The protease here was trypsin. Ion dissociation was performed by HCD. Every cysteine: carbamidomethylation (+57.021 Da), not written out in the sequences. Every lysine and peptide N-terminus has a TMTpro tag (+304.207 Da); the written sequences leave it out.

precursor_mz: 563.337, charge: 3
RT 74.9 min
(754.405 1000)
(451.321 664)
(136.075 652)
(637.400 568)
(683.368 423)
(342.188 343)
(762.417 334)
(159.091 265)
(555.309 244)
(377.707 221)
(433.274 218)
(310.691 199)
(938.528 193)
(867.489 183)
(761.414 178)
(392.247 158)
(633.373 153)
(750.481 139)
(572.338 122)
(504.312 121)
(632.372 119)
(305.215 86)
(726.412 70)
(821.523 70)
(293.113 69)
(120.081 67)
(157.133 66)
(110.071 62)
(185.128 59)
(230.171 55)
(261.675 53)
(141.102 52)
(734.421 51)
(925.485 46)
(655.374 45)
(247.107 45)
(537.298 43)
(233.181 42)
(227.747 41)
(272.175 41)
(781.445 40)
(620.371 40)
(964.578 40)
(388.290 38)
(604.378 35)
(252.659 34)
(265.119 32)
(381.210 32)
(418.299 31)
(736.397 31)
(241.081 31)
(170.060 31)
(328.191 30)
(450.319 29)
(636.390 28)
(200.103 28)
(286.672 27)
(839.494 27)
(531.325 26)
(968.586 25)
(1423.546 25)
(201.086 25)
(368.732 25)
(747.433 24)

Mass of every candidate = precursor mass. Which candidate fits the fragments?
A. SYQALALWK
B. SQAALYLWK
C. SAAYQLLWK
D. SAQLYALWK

A; SYQALALWK. The number of matched b and y ions is 10 for A, 5 for B, 5 for C and 7 for D.

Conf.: 99%
Peak assignments: 136.075 immonium Y; 157.133 internal-AL-CO; 159.091 immonium W; 185.128 internal-AL; 200.103 internal-QA; 305.215 tag ion; 310.691 y2-NH3^2; 392.247 b1; 451.321 y1; 537.298 b2-H2O; 555.309 b2; 620.371 y2-NH3; 637.400 y2; 655.374 a3; 683.368 b3; 726.412 a4; 736.397 b4-H2O; 750.481 y3; 754.405 b4; 821.523 y4; 839.494 a5; 867.489 b5; 938.528 b6